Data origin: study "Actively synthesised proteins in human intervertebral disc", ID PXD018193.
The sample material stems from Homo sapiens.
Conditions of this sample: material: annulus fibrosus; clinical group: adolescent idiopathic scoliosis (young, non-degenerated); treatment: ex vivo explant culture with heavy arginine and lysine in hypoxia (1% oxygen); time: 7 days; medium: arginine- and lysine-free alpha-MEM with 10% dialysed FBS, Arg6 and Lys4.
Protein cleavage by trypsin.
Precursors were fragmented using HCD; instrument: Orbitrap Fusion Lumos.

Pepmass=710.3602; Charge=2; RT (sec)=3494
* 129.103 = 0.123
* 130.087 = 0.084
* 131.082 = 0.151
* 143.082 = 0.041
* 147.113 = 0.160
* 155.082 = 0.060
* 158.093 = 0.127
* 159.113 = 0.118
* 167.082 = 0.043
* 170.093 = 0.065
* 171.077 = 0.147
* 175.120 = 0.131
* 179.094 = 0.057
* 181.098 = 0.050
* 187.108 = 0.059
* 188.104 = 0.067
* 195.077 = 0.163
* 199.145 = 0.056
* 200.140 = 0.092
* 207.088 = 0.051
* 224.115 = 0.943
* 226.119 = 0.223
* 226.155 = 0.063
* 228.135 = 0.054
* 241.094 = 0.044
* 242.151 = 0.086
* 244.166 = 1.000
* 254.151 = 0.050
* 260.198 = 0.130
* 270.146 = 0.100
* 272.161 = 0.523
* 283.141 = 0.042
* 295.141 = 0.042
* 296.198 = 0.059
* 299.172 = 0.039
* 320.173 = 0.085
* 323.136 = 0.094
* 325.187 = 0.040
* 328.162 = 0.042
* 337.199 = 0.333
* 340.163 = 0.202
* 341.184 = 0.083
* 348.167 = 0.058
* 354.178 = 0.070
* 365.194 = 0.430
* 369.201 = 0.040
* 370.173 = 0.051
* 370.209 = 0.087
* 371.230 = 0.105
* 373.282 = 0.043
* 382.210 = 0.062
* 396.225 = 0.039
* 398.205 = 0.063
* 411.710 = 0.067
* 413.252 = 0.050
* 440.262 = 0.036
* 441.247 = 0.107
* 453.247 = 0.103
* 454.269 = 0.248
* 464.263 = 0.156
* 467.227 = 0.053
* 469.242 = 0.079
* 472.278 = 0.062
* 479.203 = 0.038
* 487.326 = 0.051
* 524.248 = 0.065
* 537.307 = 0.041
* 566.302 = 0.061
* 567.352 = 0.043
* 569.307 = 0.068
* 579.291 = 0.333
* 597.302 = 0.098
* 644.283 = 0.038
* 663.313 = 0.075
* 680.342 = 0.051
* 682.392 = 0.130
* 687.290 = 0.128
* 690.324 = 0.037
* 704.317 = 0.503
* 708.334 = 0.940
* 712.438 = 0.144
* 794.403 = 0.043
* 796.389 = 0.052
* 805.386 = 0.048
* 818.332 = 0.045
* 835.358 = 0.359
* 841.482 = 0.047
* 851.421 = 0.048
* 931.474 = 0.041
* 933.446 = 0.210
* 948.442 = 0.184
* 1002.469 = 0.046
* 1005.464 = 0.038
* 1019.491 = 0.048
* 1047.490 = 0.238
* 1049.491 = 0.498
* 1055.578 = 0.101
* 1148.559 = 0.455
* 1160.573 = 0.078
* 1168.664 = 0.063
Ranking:
* [Carbamidomethyl]-TLVTIMPQGSC[Carbamidomethyl]R 55%
* another sequence or form 45%
Measured neutral mass: 1418.706 Da
Annotation:
244.166	a(2)
272.161	b(2)
704.317	y(6)
1049.491	y(9)
1148.559	y(10)
835.358	y(7)
454.269	b(4)-18
948.442	y(8)
131.082	a(1)
175.120	y(1)
687.290	y(6)-17
158.093	y(1)-17
371.230	b(3)
472.278	b(4)
370.173	int(PQGS)
254.151	b(2)-18
818.332	y(7)-17
567.352	b(5)-18
283.141	int(PQG)
479.203	y(4)